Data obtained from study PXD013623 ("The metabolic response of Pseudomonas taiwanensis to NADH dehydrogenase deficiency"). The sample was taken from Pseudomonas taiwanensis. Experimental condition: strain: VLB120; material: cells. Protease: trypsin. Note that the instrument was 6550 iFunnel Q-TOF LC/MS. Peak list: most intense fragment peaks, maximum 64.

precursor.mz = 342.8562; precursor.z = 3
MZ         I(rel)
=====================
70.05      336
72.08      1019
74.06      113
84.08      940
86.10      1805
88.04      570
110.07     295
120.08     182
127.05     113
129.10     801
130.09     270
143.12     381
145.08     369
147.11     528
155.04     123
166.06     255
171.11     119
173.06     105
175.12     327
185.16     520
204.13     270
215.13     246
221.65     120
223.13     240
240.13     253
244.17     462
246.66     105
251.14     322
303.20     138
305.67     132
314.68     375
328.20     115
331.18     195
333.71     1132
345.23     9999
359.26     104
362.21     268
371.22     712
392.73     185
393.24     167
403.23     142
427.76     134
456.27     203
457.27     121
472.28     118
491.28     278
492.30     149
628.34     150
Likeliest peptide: ERIHGMRK, very likely
PTMs: none; Theoretical neutral mass: 1025.5553 Da; Bond coverage: 4 of 7; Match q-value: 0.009; Precursor neutral mass: 1025.547 Da; Residues the ladder does not order: E1-R2, G5-R7
Fragment assignments:
147.11,y1 +K
74.06,y1++
491.28,y4 +GMR
628.34,y5 +H
314.68,y5++
371.22,y6++ +I
129.10,y1-H2O
130.09,y1-NH3
86.10,imm L/I
110.07,imm H